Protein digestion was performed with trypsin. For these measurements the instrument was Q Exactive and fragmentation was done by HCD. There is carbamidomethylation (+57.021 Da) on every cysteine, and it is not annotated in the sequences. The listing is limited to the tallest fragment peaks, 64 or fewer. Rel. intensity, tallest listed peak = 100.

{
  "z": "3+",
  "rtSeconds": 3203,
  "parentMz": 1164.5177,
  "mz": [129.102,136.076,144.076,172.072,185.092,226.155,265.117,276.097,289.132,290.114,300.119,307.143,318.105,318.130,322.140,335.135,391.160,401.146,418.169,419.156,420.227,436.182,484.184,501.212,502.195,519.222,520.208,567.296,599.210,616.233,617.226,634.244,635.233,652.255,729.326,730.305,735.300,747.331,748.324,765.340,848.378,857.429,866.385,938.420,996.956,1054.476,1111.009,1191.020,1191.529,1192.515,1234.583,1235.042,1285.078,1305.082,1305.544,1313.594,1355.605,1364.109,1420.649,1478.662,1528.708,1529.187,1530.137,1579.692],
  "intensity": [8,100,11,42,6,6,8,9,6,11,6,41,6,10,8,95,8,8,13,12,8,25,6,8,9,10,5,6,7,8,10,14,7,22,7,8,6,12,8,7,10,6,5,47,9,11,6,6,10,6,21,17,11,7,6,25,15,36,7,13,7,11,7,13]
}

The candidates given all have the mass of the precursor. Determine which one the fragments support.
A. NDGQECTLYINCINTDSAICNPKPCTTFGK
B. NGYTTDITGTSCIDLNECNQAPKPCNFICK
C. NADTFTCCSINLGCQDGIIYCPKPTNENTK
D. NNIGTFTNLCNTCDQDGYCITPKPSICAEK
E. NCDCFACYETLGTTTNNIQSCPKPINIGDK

NGYTTDITGTSCIDLNECNQAPKPCNFICK, listed as B. The b and y ions that match come to 0 for A, 18 for B, 0 for C, 0 for D and 0 for E.

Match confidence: secure
Matched peaks: y1-H2O = 129.102 | Y immonium = 136.076 | a2 = 144.076 | b2 = 172.072 | int. PK = 226.155 | int. YT = 265.117 | y2-H2O = 289.132 | y2-NH3 = 290.114 | int. TTD-H2O = 300.119 | y2 = 307.143 | b3-NH3 = 318.105 | int. TTD = 318.130 | int. GYT = 322.140 | b3 = 335.135 | b4-H2O = 418.169 | b4-NH3 = 419.156 | y3 = 420.227 | b4 = 436.182 | b5-H2O = 519.222 | b5-NH3 = 520.208 | y4 = 567.296 | b6-H2O = 634.244 | b6-NH3 = 635.233 | b6 = 652.255 | b7-H2O = 747.331 | b7-NH3 = 748.324 | b7 = 765.340 | b8-H2O = 848.378 | b8 = 866.385 | y7 = 938.420 | y16++ = 996.956 | y17++ = 1054.476 | y18++ = 1111.009 | y19++ = 1191.020 | y19++ iso1 = 1191.529 | y21++ = 1285.078 | y22-NH3++ = 1305.082 | y22++ = 1313.594 | y23-NH3++ = 1355.605 | y23++ = 1364.109 | y24++ = 1420.649